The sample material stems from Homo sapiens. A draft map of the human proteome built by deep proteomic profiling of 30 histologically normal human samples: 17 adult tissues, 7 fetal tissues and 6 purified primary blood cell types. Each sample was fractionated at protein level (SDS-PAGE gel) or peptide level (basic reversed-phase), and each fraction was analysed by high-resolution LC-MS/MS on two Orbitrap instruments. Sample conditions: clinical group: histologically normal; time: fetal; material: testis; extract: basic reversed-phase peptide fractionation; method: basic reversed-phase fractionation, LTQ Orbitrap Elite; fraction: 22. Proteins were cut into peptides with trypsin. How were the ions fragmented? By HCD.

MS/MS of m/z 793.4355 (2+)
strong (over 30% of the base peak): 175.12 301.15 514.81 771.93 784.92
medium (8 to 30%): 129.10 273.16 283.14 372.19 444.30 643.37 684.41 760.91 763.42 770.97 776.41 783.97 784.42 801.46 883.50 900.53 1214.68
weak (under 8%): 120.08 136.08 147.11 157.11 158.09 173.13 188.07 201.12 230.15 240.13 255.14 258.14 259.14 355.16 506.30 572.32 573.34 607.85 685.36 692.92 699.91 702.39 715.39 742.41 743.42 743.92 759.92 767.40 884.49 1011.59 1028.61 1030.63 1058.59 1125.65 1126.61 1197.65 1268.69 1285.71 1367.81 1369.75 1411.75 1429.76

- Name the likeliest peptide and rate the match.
  1) [Carbamyl]-GSLAADKVVEEIRR [confident, 99%]

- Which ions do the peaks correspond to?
  514.81 → y8++
784.92 → p-NH3++
175.12 → y1
301.15 → b3
372.19 → b4
784.42 → p-H2O++
283.14 → b3-H2O
643.37 → y11++
801.46 → y6
273.16 → a3
900.53 → y7
444.30 → y3
1214.68 → y10
883.50 → y7-NH3
1411.75 → b13
573.34 → y4
1011.59 → y8-NH3
572.32 → y9++
1028.61 → y8
1126.61 → y9-NH3
506.30 → y8-NH3++
607.85 → y10++
188.07 → b2
1197.65 → y10-NH3
685.36 → y5-NH3
1285.71 → y11
173.13 → int(SL-CO)
201.12 → int(SL)
702.39 → y5
884.49 → b9
158.09 → y1-NH3
743.92 → y13++ isotope
743.42 → y13++
699.91 → y12++
1268.69 → y11-NH3
157.11 → y1-H2O
767.40 → b8-H2O